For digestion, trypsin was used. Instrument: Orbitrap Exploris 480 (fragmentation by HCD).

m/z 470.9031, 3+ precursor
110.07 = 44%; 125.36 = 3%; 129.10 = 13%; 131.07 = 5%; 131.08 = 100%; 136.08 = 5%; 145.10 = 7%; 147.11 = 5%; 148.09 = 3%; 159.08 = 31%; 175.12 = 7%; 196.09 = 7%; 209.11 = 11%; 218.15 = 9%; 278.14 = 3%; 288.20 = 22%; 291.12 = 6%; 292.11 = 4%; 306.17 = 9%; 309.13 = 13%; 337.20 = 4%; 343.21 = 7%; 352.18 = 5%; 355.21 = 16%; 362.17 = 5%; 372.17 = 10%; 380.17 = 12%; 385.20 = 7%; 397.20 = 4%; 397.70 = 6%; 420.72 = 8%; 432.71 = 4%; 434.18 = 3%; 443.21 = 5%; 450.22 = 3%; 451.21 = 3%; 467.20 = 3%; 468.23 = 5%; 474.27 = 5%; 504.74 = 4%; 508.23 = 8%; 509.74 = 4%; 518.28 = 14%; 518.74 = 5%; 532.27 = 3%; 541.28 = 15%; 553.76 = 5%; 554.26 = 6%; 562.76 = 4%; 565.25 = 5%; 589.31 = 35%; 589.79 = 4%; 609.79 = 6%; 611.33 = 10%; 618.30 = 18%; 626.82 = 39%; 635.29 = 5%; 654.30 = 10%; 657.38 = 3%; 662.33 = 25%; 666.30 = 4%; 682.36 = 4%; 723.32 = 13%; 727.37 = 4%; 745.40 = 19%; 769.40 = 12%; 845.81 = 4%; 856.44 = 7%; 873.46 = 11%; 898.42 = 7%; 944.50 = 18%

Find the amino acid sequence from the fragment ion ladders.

The precursor, m/z 470.9031 with charge state 3+, has neutral mass 1409.687 Da.

y-ion series, C-terminus onward, starting at 19.018 (water plus a proton):
y1 147.11: +128.09 = K
y2 218.15: +71.04 = A
y3 355.21: +137.06 = H
y4 518.28: +163.07 = Y
y5 589.31: +71.03 = A
y 745.40: +156.09 = maybe R, or G + V; order not shown
y 873.46: +128.06 = Q
y 944.50: +71.04 = A
From the last y ion to the intact peptide (MH+): 466.19 = an open gap

The b ions, taken from the N-terminus, build up from a proton (1.007):
b2 159.08: +158.07 = maybe A + S, or G + T; order not shown
b 467.20: +308.12 = an open gap
b 666.30: +199.10 = maybe A + Q; order not shown
b 723.32: +57.02 = G

Across the two ladders, b 723.32 to the complement of y 589.31: 99.07 = V

From these steps alone: [gap 158.07][gap 308.12]AQGVAYHAK.

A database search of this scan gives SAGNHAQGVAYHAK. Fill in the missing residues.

158.07 = SA (calculated 158.069)
308.12 = GNH (calculated 308.123)
Its calculated mass is 1409.680 Da, and the precursor gives 1409.687.

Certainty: 0.99
Annotation:
ion	m/z
imm H	110.07
y1-18	129.10
a2	131.08
imm Y	136.08
y1	147.11
b2	159.08
internal HA	209.11
y2	218.15
internal GNH	309.13
y3-18	337.20
y3	355.21
b8^2+	362.17
internal AYH	372.17
internal AGNH	380.17
internal AYHA	443.21
internal NHAQ	451.21
b5	467.20
y4	518.28
y10^2+	541.28
y5	589.31
y11-17^2+	589.79
y12-17^2+	618.30
y12^2+	626.82
y13^2+	662.33
b7	666.30
b8	723.32
y7	745.40
y8-17	856.44
y8	873.46
y9	944.50